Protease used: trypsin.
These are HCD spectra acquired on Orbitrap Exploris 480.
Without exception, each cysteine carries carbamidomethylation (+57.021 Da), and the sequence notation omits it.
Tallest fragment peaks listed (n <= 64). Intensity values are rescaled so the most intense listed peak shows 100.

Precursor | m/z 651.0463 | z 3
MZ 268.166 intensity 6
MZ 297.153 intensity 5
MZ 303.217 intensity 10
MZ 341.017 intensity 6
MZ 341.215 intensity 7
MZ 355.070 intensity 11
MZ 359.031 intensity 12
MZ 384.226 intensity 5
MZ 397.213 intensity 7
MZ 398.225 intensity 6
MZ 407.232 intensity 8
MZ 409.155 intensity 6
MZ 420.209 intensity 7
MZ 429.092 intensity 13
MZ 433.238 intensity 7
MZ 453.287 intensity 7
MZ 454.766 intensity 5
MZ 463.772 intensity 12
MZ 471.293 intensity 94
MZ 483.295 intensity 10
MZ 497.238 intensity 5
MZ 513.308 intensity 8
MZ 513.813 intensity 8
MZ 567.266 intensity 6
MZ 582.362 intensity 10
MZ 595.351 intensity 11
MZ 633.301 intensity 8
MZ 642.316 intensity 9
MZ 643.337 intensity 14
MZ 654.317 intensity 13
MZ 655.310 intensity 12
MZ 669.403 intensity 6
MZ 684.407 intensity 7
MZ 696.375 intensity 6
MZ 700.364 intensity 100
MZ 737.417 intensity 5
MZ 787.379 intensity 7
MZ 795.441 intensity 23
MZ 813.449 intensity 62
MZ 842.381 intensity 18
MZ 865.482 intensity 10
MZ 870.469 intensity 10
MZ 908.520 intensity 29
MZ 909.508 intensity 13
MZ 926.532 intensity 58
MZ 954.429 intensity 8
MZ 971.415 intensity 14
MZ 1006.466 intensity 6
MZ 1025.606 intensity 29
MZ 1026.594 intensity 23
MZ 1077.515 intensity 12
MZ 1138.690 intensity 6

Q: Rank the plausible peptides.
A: VLGGGVVSGSIVLLGGDPGIGK
Confidence: 99%
Not ruled out: n/a

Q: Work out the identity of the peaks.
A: y8 = 700.364, y5 = 471.293, b10 = 813.449, b11 = 926.532, b12 = 1025.606, b11-H2O = 908.520, b10-H2O = 795.441, y7 = 643.337, y10-NH3 = 909.508, y10(2+) = 463.772, b6 = 483.295, b7 = 582.362, y9(2+) = 407.232, y11(2+) iso1 = 513.813, y11(2+) = 513.308, internal-PGI = 268.166, b8 = 669.403, y9-H2O(2+) = 398.225, b13 = 1138.690, y10-H2O(2+) = 454.766, b5 = 384.226
Looks chimeric with: QIVPGLEGALEGMSFGESK, charge 3, m/z 650.33; its peaks: y4 = 420.209, y6 = 654.317, y8 = 842.381, b9 = 865.482, y9 = 971.415